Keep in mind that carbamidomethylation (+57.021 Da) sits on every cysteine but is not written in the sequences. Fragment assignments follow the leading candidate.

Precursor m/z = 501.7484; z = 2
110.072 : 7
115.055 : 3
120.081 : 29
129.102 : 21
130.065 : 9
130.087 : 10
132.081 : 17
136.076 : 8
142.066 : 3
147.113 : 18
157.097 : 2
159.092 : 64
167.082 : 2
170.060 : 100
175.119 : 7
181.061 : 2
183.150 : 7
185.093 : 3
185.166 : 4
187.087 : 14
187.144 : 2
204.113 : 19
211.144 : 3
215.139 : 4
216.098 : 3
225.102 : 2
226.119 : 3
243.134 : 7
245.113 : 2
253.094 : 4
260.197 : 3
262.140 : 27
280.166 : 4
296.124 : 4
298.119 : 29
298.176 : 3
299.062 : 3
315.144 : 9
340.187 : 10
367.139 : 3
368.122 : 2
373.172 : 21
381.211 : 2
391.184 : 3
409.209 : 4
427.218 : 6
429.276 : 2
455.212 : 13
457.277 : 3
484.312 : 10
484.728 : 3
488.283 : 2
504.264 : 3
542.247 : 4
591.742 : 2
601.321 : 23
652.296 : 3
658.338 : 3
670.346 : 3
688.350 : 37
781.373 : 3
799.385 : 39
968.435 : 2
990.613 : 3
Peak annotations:
y1+	147.113
y2+	262.140
y3+	391.184
y4+	504.264
y5+	601.321
y6+	688.350
b2+	315.144
y1-H2O+	129.102
y1-NH3+	130.087
y2-NH3+	245.113
y3-H2O+	373.172
y6-H2O+	670.346
y7-NH3+	799.385
b2-NH3+	298.119
SP-CO internal	157.097
SP-H2O internal	167.082
PL-CO internal	183.150
SP internal	185.093
PL internal	211.144
LE-CO internal	215.139
QS internal	216.098
LE internal	243.134
SPL-H2O internal	280.166
SPL internal	298.176
PLE internal	340.187
SPLE internal	427.218
PLED internal	455.212
imm W	159.092
What it could be:
* WQSPLEDK 99%
Chemical formula: C45H67N11O15; Monoisotopic mass: 1001.4818 Da; Matched intensity: 56%; Bond coverage: 6 of 7; Measured neutral mass: 1001.482 Da; Order not shown by the fragments: W1-Q2

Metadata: The analysed material came from Homo sapiens. Enzyme used for proteolysis: trypsin. The peptide ions were fragmented by HCD.